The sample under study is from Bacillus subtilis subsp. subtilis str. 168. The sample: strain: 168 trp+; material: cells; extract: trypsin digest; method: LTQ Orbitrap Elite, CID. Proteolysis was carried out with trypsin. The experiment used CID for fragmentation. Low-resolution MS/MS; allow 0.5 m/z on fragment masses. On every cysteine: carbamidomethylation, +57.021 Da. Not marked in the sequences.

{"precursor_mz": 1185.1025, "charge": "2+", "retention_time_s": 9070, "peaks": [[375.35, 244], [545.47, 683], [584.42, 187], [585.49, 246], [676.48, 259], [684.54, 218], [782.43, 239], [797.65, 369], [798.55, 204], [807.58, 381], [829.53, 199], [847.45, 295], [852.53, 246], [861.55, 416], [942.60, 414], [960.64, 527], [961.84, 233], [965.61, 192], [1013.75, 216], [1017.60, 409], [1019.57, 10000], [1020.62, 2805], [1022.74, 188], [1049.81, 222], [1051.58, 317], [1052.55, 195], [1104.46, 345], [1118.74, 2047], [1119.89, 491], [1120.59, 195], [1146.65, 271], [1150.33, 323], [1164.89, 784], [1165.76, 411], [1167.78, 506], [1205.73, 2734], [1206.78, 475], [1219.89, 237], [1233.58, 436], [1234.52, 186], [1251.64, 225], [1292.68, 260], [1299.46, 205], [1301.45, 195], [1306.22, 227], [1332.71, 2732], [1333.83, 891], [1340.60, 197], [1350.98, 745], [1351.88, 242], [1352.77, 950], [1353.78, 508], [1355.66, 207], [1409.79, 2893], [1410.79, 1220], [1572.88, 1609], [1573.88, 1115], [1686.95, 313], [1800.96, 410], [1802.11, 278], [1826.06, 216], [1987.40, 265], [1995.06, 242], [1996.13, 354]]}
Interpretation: VGLIDADIYGFSVPDMMGITVR [very high]
PTMs: none
Precursor error: +4.1 ppm
Matched intensity: 79%
Bonds covered: 12 of 21
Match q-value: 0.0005
Protein's organism: Bacillus subtilis
Peak identities:
375.35 → y3
545.47 → y5
676.48 → y6
684.54 → b7
797.65 → b8
798.55 → b8 isotope
807.58 → y7
942.60 → b9-H2O
960.64 → b9
961.84 → b9 isotope
1017.60 → b10
1019.57 → y9
1020.62 → y9 isotope
1118.74 → y10
1119.89 → y10 isotope
1146.65 → b11-H2O
1205.73 → y11
1206.78 → y11 isotope
1251.64 → b12
1332.71 → b13-H2O
1333.83 → b13-H2O isotope
1352.77 → y12
1353.78 → y12 isotope
1409.79 → y13
1410.79 → y13 isotope
1572.88 → y14
1573.88 → y14 isotope
1800.96 → y16
1802.11 → y16 isotope
1995.06 → b19
1996.13 → b19 isotope